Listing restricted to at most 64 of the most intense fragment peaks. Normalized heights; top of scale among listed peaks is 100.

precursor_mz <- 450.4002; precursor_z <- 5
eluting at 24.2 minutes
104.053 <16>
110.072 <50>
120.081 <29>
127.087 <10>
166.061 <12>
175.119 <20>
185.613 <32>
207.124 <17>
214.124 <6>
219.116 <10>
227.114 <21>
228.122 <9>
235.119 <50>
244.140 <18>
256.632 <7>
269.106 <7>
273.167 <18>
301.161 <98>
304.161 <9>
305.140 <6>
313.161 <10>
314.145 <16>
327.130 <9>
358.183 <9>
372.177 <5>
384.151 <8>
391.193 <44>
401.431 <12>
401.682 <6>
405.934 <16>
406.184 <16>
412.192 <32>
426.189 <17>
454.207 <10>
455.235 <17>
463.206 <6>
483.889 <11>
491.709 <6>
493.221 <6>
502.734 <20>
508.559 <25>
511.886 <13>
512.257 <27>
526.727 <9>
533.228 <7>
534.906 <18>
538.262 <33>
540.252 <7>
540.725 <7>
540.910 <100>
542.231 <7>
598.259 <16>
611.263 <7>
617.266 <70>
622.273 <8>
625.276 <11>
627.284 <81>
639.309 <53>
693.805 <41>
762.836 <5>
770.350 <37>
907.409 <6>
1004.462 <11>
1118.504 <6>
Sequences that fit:
- SRGPGGDPHHMNPHMTFSER selected as M+1: fairly confident
Modifications: none; Elemental formula: C93H139N33O29S2; Monoisotopic mass: 2245.9858 Da; Explained intensity: 78%; Bond coverage: 18 of 19; Source protein: Transcription factor 20 (TCF20, Q9UGU0); Position in protein: 1023-1042; Order taken from the database: S1-R2
Peak identities: immonium M at 104.053; immonium H at 110.072; immonium F at 120.081; y1 at 175.119; int(PH-CO) at 207.124; b5-H2O²⁺ at 219.116; b2-NH3 at 227.114; b5²⁺ at 228.122; int(PH) at 235.119; b2 at 244.140; b6²⁺ at 256.632; int(HM) at 269.106; a3 at 273.167; b3 at 301.161; y2 at 304.161; b7-H2O²⁺ at 305.140; b7²⁺ at 314.145; int(PGGD) at 327.130; int(PHH) at 372.177; y3 at 391.193; y7²⁺ at 454.207; b5 at 455.235; b14³⁺ at 493.221; y8²⁺ at 502.734; y12³⁺ at 508.559; b6 at 512.257; y4 at 538.262; y13³⁺ at 540.910; y15³⁺ at 598.259; y16³⁺ at 617.266; b12²⁺ at 622.273; y10²⁺ at 625.276; b7 at 627.284; y5 at 639.309; y11²⁺ at 693.805; y6 at 770.350; y7 at 907.409; y8 at 1004.462; y9 at 1118.504

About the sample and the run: The analysed material came from Homo sapiens. Experimental condition: strain: U2OS; material: cells; extract: SUMO-modified peptides enriched; method: Q Exactive HF, fractionated; fraction: fraction 4. Cleaved with trypsin. Fragmentation method: HCD.